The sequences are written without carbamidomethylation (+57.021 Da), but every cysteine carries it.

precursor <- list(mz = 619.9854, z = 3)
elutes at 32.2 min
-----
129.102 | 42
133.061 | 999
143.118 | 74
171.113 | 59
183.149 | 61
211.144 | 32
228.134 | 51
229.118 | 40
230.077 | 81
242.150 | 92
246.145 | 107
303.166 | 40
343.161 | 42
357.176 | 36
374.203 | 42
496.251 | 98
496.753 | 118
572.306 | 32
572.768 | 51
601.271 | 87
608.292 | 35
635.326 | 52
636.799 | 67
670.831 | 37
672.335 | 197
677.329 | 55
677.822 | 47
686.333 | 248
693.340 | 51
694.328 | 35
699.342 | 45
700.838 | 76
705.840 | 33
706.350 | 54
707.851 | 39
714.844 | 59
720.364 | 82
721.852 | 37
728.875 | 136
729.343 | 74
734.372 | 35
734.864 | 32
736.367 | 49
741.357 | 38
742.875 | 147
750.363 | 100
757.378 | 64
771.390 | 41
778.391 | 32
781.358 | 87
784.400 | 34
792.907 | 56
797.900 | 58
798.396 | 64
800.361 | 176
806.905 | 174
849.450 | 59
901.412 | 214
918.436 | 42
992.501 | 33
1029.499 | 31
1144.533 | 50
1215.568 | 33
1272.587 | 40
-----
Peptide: NDSQRQATKDAGVIAGLN (0.99)
Modifications: none
Error: +0.2 ppm
Matched intensity: 61%
Bonds covered: 13 of 17
Cleavage: one end was not made by the enzyme
Annotation:
y1 133.06
b13^2 686.33
b8 901.41
b7 800.36
b16^2 806.91
b14^2 742.88
y2 246.15
internal IAG 242.15
b5 601.27
b2 230.08
internal GL-CO 143.12
b12^2 636.80
b16-NH3^2 798.40
internal GL 171.11
b16-H2O^2 797.90
b13-H2O^2 677.33
y2-H2O 228.13
b10^2 572.77
b10 1144.53
b13-NH3^2 677.82
internal DAGV 343.16
y4 374.20
b12 1272.59
y2-NH3 229.12
y3 303.17
y4-NH3 357.18
b11^2 608.29
b11 1215.57
b15^2 778.39
b9 1029.50

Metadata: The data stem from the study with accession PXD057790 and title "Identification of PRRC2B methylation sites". The origin of the sample is Homo sapiens. The proteins had been digested by chymotrypsin. Fragmentation: HCD; instrument: Q Exactive.